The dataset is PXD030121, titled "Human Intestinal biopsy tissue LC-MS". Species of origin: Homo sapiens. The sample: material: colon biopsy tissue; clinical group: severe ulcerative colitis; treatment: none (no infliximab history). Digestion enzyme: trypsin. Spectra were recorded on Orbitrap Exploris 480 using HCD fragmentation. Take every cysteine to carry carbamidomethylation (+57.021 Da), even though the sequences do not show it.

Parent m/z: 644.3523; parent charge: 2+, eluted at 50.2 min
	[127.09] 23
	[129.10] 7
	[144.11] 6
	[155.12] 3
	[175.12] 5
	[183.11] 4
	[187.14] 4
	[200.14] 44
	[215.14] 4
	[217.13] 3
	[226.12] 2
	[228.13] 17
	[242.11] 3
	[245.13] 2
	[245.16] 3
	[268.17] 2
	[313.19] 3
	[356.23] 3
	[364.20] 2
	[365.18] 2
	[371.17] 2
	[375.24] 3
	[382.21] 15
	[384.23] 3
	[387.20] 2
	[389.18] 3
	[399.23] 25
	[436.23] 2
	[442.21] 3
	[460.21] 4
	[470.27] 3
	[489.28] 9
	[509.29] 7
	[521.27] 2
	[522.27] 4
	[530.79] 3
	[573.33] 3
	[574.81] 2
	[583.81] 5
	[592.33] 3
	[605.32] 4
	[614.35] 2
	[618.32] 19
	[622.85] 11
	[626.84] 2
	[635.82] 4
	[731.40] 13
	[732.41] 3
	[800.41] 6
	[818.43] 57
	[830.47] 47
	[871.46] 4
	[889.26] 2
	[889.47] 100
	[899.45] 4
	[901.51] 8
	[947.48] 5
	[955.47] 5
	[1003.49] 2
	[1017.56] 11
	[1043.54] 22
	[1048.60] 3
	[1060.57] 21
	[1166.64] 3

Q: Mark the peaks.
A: y1 +R 175.12, y3 +SL 375.24, y4 +N 489.28, y5 +E 618.32, y6 +L 731.40, y7 +S 818.43, y8 +A 889.47, y9 +K(+43.01) 1060.57, y9²⁺ 530.79, b2 +NL 228.13, b3 +K(+43.01) 399.23, b4 +A 470.27, y8-H2O 871.46, y9-NH3 1043.54, y9-NH3²⁺ 522.27, b3-NH3 382.21, a2 200.14, LK(+43.01)A internal 356.23

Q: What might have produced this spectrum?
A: NLK(+43.01)ASLENSLR (prob. 90%)

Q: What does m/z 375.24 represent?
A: Assignment for m/z 375.24: y3, i.e. the last 3 residues (SLR), charge 1+.

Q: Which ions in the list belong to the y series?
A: y1, y3, y4, y5, y6, y7, y8 and y9.